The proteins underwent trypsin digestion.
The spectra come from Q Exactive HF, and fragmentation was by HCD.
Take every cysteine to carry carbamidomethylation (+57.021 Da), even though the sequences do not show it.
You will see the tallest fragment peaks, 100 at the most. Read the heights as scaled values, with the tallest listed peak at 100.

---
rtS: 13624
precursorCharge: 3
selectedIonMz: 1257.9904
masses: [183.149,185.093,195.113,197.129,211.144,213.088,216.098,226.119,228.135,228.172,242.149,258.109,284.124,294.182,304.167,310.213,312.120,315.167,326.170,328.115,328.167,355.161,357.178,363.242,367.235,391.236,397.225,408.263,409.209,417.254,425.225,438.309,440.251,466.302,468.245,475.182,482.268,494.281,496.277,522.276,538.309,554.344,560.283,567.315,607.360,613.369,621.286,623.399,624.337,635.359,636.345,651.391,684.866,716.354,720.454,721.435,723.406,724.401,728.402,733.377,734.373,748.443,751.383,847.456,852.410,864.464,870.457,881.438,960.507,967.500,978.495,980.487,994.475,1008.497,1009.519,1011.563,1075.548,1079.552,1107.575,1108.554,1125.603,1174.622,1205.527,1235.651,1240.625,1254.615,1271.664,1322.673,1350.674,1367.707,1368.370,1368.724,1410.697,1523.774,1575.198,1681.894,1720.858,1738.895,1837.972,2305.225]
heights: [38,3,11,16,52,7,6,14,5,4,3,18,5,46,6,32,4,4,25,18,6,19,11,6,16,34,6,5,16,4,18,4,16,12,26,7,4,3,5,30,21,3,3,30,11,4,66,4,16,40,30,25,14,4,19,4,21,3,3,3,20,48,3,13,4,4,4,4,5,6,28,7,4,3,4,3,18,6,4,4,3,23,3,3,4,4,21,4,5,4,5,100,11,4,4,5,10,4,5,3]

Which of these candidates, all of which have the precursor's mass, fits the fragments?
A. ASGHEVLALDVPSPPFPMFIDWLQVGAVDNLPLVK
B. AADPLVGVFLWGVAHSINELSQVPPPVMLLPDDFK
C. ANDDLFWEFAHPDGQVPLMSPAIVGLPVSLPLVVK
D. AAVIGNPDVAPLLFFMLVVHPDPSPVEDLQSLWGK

B, which is AADPLVGVFLWGVAHSINELSQVPPPVMLLPDDFK.

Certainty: near certain
Labelled peaks:
- y12, 1368.724
- y5, 621.286
- int(PL), 211.144
- y2, 294.182
- int(PPPVML), 635.359
- int(PL-CO), 183.149
- int(VPPP), 391.236
- int(PLV), 310.213
- int(PPPVM), 522.276
- b6, 567.315
- y11++, 636.345
- y8, 978.495
- b5, 468.245
- int(PPVMLL), 651.391
- int(DPL), 326.170
- y10, 1174.622
- b8, 723.406
- int(PPVML), 538.309
- y11, 1271.664
- y6, 734.373
- b4, 355.161
- int(PPVM), 425.225
- int(PDD), 328.115
- b3, 258.109
- a5, 440.251
- int(PLVG), 367.235
- int(VP), 197.129
- y3, 409.209
- b7, 624.337
- y12++, 684.866
- y7, 847.456
- int(PLVGV), 466.302
- int(INE), 357.178
- int(PP), 195.113
- int(DP), 213.088
- int(PDDF), 475.182
- int(PVM), 328.167
- int(SQ), 216.098
- int(GVF), 304.167
- int(ADP), 284.124
- int(IN), 228.135
- y6-H2O, 716.354
- int(SIN), 315.167
- int(PLVGVF), 613.369
- b22, 2305.225
- int(DP-CO), 185.093